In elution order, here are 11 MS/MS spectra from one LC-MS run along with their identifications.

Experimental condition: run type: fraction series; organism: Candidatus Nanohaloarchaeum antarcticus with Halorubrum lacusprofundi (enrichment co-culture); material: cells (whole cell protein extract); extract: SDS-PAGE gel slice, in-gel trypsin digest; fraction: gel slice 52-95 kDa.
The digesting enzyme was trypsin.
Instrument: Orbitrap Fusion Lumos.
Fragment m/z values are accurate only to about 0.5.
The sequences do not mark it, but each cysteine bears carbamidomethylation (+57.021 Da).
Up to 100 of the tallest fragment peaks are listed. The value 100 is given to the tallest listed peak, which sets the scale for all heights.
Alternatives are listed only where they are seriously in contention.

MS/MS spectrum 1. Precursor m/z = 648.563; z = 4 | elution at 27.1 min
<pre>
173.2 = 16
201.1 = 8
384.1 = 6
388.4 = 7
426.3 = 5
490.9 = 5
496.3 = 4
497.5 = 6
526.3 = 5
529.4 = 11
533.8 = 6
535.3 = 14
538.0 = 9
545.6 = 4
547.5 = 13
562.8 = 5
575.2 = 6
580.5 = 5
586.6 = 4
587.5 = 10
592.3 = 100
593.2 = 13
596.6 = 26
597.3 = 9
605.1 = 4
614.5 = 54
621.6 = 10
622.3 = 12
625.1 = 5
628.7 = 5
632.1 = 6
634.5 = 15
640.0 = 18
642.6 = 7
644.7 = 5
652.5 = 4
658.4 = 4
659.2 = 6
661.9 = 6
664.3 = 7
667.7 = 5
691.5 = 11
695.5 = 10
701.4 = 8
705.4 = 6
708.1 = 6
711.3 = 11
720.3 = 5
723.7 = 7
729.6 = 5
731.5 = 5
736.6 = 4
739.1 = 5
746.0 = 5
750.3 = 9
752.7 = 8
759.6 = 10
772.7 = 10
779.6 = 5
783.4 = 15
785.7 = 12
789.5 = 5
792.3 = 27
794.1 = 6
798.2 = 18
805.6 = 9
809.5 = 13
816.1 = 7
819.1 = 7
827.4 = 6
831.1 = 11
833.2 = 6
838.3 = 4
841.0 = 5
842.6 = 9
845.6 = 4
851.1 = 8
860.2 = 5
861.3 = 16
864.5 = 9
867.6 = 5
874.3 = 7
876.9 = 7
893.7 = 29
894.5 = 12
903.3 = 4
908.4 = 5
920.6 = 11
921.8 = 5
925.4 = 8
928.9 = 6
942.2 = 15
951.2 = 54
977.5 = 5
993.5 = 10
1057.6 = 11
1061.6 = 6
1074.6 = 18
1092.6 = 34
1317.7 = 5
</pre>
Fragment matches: 388.4 [y3 +NVR] | 535.3 [y4 +F] | 592.3 [y5 +G] | 691.5 [y6 +V] | 805.6 [y7 +N] | 920.6 [y8 +D] | 977.5 [y9 +G] | 1074.6 [y10 +P] | 711.3 [y19^3] | 831.1 [y22^3 +VEM] | 201.1 [b2 +TV] | 993.5 [b8] | 1092.6 [b9 +V] | 1317.7 [b11 +PK] | 759.6 [b13^2 +AE] | 596.6 [b16^3 +PGD] | 951.2 [b17^2 +N] | 634.5 [b17^3] | 942.2 [b17-H2O^2] | 173.2 [a2] | 538.0 [y10^2 or b9-H2O^2] | 750.3 [y14^2 or b13-H2O^2] | 864.5 [b7 or y16^2] | 593.2 [y5 13C]
Candidate: TVEMHHEEVPKAEPGDNVGFNVR (very high)

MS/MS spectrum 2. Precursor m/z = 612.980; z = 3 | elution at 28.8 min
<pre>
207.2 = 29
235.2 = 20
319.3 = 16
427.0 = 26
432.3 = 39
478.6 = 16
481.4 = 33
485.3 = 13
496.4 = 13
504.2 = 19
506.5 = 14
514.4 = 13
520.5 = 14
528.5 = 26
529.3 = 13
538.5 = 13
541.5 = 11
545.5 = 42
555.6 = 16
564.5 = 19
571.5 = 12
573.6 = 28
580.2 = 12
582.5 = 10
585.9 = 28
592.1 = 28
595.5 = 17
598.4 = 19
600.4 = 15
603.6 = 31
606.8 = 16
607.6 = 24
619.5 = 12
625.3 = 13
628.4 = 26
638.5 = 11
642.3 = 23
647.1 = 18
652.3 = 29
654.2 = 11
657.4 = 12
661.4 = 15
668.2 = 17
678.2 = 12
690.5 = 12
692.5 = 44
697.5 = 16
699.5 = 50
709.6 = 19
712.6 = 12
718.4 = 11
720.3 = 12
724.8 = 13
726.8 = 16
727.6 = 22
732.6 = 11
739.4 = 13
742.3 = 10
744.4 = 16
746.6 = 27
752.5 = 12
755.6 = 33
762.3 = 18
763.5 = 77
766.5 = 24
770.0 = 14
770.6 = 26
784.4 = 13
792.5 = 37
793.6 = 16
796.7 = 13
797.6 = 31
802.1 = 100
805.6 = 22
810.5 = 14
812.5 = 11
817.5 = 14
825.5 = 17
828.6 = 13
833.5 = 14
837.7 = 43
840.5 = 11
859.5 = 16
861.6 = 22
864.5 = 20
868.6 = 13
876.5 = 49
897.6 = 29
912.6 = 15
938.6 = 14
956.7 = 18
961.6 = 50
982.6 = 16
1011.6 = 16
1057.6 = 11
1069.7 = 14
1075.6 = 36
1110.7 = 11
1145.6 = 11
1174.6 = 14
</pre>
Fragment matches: 319.3 [y3 +SGR] | 432.3 [y4 +L] | 545.5 [y5 +I] | 692.5 [y6 +M[+15.9949]] | 763.5 [y7 +A] | 864.5 [y8 +T] | 961.6 [y9 +P] | 481.4 [y9^2] | 1075.6 [y10 +N] | 538.5 [y10^2] | 1174.6 [y11 +V] | 709.6 [y13^2 +DK] | 802.1 [y15^2 +GQ] | 837.7 [y16^2 +A] | 235.2 [b2 +YA] | 762.3 [b7] | 876.5 [b8 +N] | 1145.6 [b11 +PTA] | 573.6 [b11^2] | 647.1 [b12^2 +M[+15.9949]] | 744.4 [b7-H2O]
Candidate: YAGQDKVNPTAM[+15.9949]ILSGR (very high)

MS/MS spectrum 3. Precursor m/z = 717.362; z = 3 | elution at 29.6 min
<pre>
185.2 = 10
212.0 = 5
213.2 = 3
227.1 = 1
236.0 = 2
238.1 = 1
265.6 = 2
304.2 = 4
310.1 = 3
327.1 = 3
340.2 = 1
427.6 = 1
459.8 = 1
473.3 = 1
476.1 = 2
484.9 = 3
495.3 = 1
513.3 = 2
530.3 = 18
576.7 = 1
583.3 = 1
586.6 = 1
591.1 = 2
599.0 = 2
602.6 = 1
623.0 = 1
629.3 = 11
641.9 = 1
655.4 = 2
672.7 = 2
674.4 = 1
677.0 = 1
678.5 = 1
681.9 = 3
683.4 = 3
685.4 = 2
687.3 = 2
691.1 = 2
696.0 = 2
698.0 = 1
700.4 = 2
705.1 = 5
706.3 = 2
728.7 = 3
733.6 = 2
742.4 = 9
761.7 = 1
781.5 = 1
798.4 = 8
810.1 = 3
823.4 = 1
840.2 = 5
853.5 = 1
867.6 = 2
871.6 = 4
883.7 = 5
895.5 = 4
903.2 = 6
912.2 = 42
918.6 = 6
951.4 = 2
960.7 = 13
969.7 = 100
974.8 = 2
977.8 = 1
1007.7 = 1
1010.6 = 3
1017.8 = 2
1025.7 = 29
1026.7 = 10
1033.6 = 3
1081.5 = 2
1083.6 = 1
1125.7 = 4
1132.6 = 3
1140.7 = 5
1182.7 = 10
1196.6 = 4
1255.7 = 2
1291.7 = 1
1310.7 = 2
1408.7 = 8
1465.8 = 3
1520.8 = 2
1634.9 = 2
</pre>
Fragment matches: 304.2 [y2 +ER] | 530.3 [y4 +PE] | 629.3 [y5 +V] | 742.4 [y6 +I] | 871.6 [y7 +E] | 484.9 [y8^2 +P] | 1140.7 [y10 +DG] | 1255.7 [y11 +D] | 1465.8 [y13 +PI] | 840.2 [y15^2 +GR] | 883.7 [y16^2 +S] | 912.2 [y17^2 +G] | 969.7 [y18^2 +D] | 895.5 [b9] | 1010.6 [b10 +D] | 1125.7 [b11 +D] | 1182.7 [b12 +G] | 1408.7 [b14 +PE] | 705.1 [b14^2] | 903.2 [y17-H2O^2] | 960.7 [y18-H2O^2] | 185.2 [a2] | 867.6 [a9] | 1025.7 [y9 or y19^2]
Candidate: VLDGSGRPIDDGPEIVPEER (very high)

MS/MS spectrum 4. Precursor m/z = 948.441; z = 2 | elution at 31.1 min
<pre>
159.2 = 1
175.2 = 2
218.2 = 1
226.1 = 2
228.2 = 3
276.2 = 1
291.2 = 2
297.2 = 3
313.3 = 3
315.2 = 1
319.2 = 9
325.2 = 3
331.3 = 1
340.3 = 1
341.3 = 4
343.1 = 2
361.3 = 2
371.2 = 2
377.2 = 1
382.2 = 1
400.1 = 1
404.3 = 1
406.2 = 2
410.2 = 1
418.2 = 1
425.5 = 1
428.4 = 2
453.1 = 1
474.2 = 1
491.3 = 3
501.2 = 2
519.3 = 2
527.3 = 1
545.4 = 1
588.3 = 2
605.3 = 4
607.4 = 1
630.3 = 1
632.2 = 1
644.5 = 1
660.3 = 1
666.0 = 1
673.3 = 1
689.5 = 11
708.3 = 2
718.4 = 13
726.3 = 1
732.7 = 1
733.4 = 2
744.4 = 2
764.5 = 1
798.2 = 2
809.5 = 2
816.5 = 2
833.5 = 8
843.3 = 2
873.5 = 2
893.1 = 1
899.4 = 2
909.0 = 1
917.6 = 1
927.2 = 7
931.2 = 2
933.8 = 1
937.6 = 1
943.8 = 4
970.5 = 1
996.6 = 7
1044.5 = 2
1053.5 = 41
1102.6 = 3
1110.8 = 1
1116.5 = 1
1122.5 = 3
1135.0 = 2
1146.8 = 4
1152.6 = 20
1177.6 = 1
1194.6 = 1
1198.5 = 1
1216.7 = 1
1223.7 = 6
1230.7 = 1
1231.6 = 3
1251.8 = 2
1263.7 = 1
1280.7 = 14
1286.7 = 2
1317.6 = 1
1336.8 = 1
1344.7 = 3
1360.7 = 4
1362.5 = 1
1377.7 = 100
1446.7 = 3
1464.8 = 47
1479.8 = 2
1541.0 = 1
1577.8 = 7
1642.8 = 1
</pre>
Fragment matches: 175.2 [y1 +R] | 605.3 [y5] | 718.4 [y6 +I] | 833.5 [y7 +D] | 996.6 [y8 +Y] | 1053.5 [y9 +G] | 1152.6 [y10 +V] | 1223.7 [y11 +A] | 1280.7 [y12 +G] | 1377.7 [y13 +P] | 689.5 [y13^2] | 1464.8 [y14 +S] | 1577.8 [y15 +I] | 319.2 [b3 +TGC] | 519.3 [b5 +IS] | 313.3 [y3-H2O] | 1360.7 [y13-NH3] | 1446.7 [y14-H2O]
Candidate: TGCISPGAVGYDINCGVR (very high)

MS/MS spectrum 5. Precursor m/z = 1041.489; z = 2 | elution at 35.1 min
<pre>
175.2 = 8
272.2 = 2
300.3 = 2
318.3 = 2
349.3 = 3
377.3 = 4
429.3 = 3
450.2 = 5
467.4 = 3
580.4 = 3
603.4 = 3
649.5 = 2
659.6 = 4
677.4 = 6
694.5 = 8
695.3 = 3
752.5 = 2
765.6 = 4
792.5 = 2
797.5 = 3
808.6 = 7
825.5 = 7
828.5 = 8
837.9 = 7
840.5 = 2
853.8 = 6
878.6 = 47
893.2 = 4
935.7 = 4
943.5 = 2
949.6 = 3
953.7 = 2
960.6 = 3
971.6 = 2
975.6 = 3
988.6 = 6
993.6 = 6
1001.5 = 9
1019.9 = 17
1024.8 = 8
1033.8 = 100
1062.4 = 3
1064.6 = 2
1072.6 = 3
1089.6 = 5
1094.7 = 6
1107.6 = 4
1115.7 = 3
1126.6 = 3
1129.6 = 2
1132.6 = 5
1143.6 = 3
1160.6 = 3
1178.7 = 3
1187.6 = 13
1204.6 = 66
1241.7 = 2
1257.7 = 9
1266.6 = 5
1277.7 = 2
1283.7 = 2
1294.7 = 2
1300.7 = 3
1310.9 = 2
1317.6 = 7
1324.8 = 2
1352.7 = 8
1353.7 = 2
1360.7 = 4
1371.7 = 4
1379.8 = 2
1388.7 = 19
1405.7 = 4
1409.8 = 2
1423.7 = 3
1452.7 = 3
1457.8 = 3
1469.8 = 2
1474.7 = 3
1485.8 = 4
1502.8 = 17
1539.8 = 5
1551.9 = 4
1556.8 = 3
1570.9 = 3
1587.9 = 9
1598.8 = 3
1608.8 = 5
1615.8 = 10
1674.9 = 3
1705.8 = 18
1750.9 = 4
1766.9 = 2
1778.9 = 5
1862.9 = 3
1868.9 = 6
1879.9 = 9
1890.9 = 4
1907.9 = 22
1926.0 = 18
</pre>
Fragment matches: 175.2 [y1 +R] | 467.4 [y3 +YE] | 580.4 [y4 +L] | 765.6 [y6 +AN] | 878.6 [y7 +L] | 993.6 [y8 +D] | 1094.7 [y9 +T] | 1257.7 [y10 +Y] | 1551.9 [y12 +YM] | 1608.8 [y13 +G] | 1705.8 [y14 +P] | 1868.9 [y15 +Y] | 1926.0 [y16 +G] | 377.3 [b3 +RGY] | 825.5 [b7] | 988.6 [b8 +Y] | 1089.6 [b9 +T] | 1204.6 [b10 +D] | 1317.6 [b11 +L] | 1502.8 [b13 +AN] | 1615.8 [b14 +L] | 1778.9 [b15 +Y] | 1907.9 [b16 +E] | 450.2 [y3-NH3] | 975.6 [y8-H2O] | 971.6 [b8-NH3] | 1187.6 [b10-NH3] | 1300.7 [b11-NH3] | 1485.8 [b13-NH3] | 1598.8 [b14-NH3] | 1890.9 [b16-NH3] | 349.3 [a3] | 797.5 [a7] | 1360.7 [a12] | 1474.7 [a13] | 1587.9 [a14] | 1750.9 [a15] | 1879.9 [a16] | 1388.7 [y11 or b12]
Candidate: RGYPGYMYTDLANLYER (very high)

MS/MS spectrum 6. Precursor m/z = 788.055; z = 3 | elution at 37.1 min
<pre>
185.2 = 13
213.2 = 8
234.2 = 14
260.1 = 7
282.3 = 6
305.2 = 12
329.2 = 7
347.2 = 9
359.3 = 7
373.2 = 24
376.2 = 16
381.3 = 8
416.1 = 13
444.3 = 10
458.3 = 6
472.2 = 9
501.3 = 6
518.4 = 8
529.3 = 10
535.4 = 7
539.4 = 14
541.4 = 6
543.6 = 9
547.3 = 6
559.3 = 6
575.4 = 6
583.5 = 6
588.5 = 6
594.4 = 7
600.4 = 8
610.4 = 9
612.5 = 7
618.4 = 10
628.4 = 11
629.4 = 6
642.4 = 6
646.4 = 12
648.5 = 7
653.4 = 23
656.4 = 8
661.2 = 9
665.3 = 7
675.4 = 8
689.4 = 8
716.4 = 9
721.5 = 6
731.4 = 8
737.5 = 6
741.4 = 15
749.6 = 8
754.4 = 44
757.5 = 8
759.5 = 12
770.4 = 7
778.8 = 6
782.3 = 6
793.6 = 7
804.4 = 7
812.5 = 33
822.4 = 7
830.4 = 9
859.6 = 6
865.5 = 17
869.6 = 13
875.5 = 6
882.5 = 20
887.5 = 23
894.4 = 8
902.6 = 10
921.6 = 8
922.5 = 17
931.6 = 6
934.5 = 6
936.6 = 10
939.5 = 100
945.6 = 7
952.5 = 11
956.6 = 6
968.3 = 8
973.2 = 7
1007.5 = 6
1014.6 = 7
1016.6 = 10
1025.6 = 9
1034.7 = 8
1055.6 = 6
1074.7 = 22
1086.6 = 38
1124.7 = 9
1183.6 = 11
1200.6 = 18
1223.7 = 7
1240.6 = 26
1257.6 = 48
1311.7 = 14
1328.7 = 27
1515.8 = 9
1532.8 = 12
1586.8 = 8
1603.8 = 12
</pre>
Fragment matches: 234.2 [y2 +SK] | 305.2 [y3 +A] | 376.2 [y4 +A] | 539.4 [y5 +Y] | 653.4 [y6 +N] | 754.4 [y7 +T] | 882.5 [y8 +Q] | 939.5 [y9 +G] | 1086.6 [y10 +F] | 1200.6 [y11 +N] | 1257.6 [y12 +G] | 1328.7 [y13 +A] | 1532.8 [y15 +GF] | 1603.8 [y16 +A] | 902.6 [y18^2 +SI] | 213.2 [b2 +IV] | 373.2 [b3 +C] | 472.2 [b4 +V] | 559.3 [b5 +S] | 646.4 [b6 +S] | 759.5 [b7 +I] | 830.4 [b8 +A] | 887.5 [b9 +G] | 1034.7 [b10 +F] | 359.3 [y4-NH3] | 737.5 [y7-NH3] | 865.5 [y8-NH3] | 921.6 [y9-H2O] | 922.5 [y9-NH3] | 1183.6 [y11-NH3] | 1240.6 [y12-NH3] | 541.4 [b5-H2O] | 628.4 [b6-H2O] | 812.5 [b8-H2O] | 869.6 [b9-H2O] | 1016.6 [b10-H2O] | 185.2 [a2] | 731.4 [a7] | 444.3 [b9^2 or a4]
Candidate: IVCVSSIAGFAGNFGQTNYAASK (very high)

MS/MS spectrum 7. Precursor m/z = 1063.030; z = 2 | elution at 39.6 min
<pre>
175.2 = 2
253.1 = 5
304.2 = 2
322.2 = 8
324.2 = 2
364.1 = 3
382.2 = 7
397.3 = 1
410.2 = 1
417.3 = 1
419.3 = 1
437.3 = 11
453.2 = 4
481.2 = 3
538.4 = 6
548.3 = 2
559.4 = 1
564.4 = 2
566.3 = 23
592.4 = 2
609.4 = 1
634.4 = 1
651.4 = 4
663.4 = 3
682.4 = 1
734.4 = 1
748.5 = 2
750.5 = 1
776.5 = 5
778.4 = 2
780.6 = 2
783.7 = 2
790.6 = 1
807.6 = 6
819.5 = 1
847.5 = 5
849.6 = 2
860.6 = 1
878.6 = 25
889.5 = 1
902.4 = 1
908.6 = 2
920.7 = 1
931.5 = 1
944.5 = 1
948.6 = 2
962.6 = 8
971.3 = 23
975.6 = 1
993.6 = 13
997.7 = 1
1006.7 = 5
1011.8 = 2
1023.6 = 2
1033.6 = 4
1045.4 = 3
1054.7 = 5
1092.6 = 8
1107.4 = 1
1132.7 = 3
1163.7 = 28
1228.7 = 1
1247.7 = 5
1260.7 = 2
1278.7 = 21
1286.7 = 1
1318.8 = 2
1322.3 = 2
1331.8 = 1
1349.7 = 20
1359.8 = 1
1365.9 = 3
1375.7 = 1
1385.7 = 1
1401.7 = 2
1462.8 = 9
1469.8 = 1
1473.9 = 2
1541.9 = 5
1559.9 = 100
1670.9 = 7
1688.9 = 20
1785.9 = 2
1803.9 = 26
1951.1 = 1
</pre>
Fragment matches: 175.2 [y1 +R] | 417.3 [y3 +IE] | 564.4 [y4 +F] | 651.4 [y5 +S] | 750.5 [y6 +V] | 807.6 [y7 +G] | 878.6 [y8 +A] | 993.6 [y9 +D] | 1092.6 [y10 +V] | 1163.7 [y11 +A] | 1278.7 [y12 +D] | 1349.7 [y13 +A] | 1462.8 [y14 +L] | 1559.9 [y15 +P] | 1688.9 [y16 +E] | 1803.9 [y17 +D] | 971.3 [y18^2 +H] | 1006.7 [y19^2 +A] | 322.2 [b3 +LAH] | 437.3 [b4 +D] | 566.3 [b5 +E] | 663.4 [b6 +P] | 776.5 [b7 +L] | 847.5 [b8 +A] | 962.6 [b9 +D] | 1033.6 [b10 +A] | 1132.7 [b11 +V] | 1247.7 [b12 +D] | 1318.8 [b13 +A] | 1375.7 [b14 +G] | 1541.9 [y15-H2O] | 1670.9 [y16-H2O] | 1785.9 [y17-H2O] | 538.4 [a5]
Candidate: LAHDEPLADAVDAGVSFIER (very high)

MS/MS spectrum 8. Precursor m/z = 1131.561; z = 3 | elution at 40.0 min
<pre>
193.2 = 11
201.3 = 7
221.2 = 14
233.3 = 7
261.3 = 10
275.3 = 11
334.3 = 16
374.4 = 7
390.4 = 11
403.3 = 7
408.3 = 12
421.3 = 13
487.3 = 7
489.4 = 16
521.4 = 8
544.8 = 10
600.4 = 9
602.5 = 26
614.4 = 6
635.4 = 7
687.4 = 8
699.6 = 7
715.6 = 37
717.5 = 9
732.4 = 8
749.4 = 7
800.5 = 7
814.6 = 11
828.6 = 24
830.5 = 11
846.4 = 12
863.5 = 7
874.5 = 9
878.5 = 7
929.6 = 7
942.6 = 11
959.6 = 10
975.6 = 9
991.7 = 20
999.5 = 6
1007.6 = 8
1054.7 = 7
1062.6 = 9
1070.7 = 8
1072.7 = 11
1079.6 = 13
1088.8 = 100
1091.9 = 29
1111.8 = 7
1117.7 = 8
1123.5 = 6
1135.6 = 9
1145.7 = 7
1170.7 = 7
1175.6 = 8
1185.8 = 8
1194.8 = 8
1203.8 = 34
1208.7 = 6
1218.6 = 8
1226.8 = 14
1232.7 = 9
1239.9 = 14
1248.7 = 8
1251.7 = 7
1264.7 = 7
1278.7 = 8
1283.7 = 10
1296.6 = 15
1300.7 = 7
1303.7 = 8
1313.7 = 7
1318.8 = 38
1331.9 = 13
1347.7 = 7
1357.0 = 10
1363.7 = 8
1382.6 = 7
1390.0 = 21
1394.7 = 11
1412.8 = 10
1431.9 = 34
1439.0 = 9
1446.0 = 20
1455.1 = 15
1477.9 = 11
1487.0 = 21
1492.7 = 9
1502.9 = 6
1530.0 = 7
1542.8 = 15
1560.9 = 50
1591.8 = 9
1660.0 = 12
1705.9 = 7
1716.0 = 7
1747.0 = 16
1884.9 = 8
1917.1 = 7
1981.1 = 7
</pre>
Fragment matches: 275.3 [y2 +KK] | 390.4 [y3 +D] | 489.4 [y4 +V] | 602.5 [y5 +L] | 715.6 [y6 +L] | 828.6 [y7 +I] | 991.7 [y8 +Y] | 1088.8 [y9 +P] | 544.8 [y9^2] | 1203.8 [y10 +D] | 1318.8 [y11 +D] | 1431.9 [y12 +L] | 1560.9 [y13 +E] | 1660.0 [y14 +V] | 830.5 [y14^2] | 1747.0 [y15 +S] | 874.5 [y15^2] | 1981.1 [y17 +SM[+15.9949]] | 1226.8 [y21^2] | 1357.0 [y23^2 +FI] | 1487.0 [y25^2 +PY] | 221.2 [b2 +GY] | 334.3 [b3 +L] | 421.3 [b4 +S] | 1283.7 [b11] | 1412.8 [b12 +E] | 1070.7 [y9-H2O] | 1185.8 [y10-H2O] | 1300.7 [y11-H2O] | 1477.9 [y25-H2O^2] | 403.3 [b4-H2O] | 1394.7 [b12-H2O] | 193.2 [a2] | 800.5 [a7]
Candidate: GYLSPYFINNNESM[+15.9949]SVELDDPYILLVDKK (very high)

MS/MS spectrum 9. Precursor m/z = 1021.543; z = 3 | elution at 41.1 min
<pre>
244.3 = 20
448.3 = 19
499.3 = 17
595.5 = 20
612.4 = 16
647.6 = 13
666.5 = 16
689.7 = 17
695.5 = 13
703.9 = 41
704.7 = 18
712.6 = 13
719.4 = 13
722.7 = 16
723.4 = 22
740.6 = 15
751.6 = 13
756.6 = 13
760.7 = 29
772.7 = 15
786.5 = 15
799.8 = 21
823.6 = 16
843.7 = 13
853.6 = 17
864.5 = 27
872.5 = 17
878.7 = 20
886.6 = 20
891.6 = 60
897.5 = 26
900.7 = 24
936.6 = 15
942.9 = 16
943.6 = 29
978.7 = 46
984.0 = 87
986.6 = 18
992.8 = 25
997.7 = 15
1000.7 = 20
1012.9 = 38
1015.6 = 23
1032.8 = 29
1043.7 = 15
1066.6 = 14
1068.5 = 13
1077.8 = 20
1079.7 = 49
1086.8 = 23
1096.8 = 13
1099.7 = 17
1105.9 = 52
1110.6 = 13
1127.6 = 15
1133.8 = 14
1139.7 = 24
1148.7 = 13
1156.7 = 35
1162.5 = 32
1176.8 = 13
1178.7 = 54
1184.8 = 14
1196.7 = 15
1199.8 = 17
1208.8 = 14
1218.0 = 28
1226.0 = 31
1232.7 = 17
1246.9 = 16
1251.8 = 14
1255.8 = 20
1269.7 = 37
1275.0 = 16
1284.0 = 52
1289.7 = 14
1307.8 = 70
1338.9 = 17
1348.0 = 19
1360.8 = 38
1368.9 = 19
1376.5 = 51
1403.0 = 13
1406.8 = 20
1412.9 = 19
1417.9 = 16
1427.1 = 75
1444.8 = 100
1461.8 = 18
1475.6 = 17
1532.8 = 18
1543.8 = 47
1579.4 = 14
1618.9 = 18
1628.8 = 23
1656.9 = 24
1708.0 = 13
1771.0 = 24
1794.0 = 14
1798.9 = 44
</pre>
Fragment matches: 448.3 [y4] | 595.5 [y5 +F] | 666.5 [y6 +A] | 891.6 [y8 +PQ] | 978.7 [y9 +S] | 1079.7 [y10 +T] | 1178.7 [y11 +V] | 1307.8 [y12 +E] | 1444.8 [y13 +H] | 1543.8 [y14 +V] | 772.7 [y14^2] | 1656.9 [y15 +L] | 1794.0 [y16 +H] | 897.5 [y16^2] | 1105.9 [y20^2] | 1162.5 [y21^2 +L] | 1284.0 [y23^2 +DQ] | 1348.0 [y24^2 +Q] | 1376.5 [y25^2 +G] | 1427.1 [y26^2 +T] | 1475.6 [y27^2 +P] | 612.4 [b6] | 740.6 [b7 +Q] | 853.6 [b8 +L] | 1000.7 [b9 +F] | 1099.7 [b10 +V] | 1156.7 [b11 +G] | 1269.7 [b12 +L] | 1406.8 [b13 +H] | 703.9 [b13^2] | 760.7 [b14^2 +L] | 1618.9 [b15 +V] | 878.7 [b16^2 +H] | 992.8 [b18^2 +EV] | 1086.8 [b20^2 +TS] | 1096.8 [y20-H2O^2] | 1139.7 [b11-NH3] | 1251.8 [b12-H2O] | 1077.8 [b20-H2O^2] | 1226.0 [b23-H2O^2 or y22^2] | 1015.6 [parent-H2O^3]
Candidate: LPTGQDQLFVGLHLVHEVTSPQAFGMLK (very high)

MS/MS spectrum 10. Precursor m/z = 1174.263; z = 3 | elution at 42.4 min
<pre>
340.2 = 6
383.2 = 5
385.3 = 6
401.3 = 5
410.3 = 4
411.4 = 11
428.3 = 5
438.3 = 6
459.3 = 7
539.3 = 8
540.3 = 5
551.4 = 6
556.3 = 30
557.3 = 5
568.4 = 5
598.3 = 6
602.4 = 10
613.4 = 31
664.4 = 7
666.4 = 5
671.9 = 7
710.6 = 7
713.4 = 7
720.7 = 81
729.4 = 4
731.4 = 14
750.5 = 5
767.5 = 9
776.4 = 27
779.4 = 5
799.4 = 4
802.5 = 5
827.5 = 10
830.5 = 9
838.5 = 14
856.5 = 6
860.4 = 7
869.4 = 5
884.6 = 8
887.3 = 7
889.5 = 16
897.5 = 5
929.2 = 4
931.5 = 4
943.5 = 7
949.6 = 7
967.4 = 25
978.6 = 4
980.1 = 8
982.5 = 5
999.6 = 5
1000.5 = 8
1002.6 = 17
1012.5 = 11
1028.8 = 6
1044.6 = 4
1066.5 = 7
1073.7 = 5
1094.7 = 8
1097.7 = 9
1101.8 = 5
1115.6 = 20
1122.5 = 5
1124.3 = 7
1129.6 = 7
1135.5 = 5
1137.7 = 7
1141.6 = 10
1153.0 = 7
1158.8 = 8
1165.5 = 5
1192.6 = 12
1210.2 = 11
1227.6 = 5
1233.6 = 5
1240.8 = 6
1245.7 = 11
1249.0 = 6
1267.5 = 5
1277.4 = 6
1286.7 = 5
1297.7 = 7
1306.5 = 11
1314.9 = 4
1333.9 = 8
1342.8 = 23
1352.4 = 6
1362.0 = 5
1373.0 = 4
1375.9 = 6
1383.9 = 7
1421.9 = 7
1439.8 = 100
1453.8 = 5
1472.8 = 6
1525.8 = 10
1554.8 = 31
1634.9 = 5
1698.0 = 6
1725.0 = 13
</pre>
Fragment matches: 459.3 [y5] | 556.3 [y6 +P] | 613.4 [y7 +G] | 776.4 [y8 +Y] | 889.5 [y9 +L] | 1002.6 [y10 +L] | 1101.8 [y11 +V] | 1158.8 [y12 +G] | 1245.7 [y13 +S] | 1342.8 [y14 +P] | 671.9 [y14^2] | 1439.8 [y15 +P] | 720.7 [y15^2] | 1554.8 [y16 +D] | 1725.0 [y18 +GI] | 767.5 [b7] | 838.5 [b8 +A] | 967.4 [b9 +E] | 1306.5 [b12 +PEL] | 1453.8 [b13 +F] | 1141.6 [y12-NH3] | 1421.9 [y15-H2O] | 949.6 [b9-H2O] | 1129.6 [b21-H2O^2] | 401.3 [a4] | 539.3 [b5-H2O or y6-NH3]
Candidate: EAVEQPLAEPELFDEVGIDPPSGVLLYGPPGTGK (very high)

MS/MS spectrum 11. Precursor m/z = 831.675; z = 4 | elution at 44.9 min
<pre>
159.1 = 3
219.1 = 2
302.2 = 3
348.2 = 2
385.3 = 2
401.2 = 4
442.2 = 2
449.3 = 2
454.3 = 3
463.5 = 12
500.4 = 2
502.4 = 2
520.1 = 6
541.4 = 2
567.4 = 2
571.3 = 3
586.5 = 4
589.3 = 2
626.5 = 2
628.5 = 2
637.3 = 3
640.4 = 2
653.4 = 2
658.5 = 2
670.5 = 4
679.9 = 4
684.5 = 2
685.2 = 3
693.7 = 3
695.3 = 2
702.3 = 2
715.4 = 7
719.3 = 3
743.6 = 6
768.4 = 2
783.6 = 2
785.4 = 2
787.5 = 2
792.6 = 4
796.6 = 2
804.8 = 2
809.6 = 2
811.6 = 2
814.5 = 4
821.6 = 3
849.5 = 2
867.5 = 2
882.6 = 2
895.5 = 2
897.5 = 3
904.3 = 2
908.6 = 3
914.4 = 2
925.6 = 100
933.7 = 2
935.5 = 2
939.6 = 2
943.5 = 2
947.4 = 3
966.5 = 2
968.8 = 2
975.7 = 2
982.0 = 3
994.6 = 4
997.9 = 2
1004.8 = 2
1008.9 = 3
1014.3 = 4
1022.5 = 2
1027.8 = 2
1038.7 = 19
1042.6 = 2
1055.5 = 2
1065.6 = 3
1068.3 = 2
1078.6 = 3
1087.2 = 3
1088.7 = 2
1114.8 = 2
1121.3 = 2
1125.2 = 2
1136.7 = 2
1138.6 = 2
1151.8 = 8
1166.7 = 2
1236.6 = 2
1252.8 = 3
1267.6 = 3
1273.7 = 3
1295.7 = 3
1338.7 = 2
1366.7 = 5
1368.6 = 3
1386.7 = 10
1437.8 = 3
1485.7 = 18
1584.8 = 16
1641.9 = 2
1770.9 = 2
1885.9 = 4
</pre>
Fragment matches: 586.5 [y5] | 715.4 [y6 +E] | 925.6 [y8 +PL] | 463.5 [y8^2] | 1038.7 [y9 +I] | 520.1 [y9^2] | 1151.8 [y10 +I] | 1252.8 [y11 +T] | 219.1 [b2 +FA] | 348.2 [b3 +E] | 449.3 [b4 +T] | 1273.7 [b12] | 637.3 [b12^2] | 1386.7 [b13 +I] | 1485.7 [b14 +V] | 743.6 [b14^2] | 1584.8 [b15 +V] | 1641.9 [b16 +G] | 821.6 [b16^2] | 1770.9 [b17 +E] | 1885.9 [b18 +D] | 943.5 [b18^2] | 1087.2 [b20^2 +WT] | 908.6 [y8-NH3] | 702.3 [b7-H2O] | 1368.6 [b13-H2O] | 159.1 [imm W]
Candidate: FAETAAEEADHTIVVGEDWTIIPLENLIAR (very high)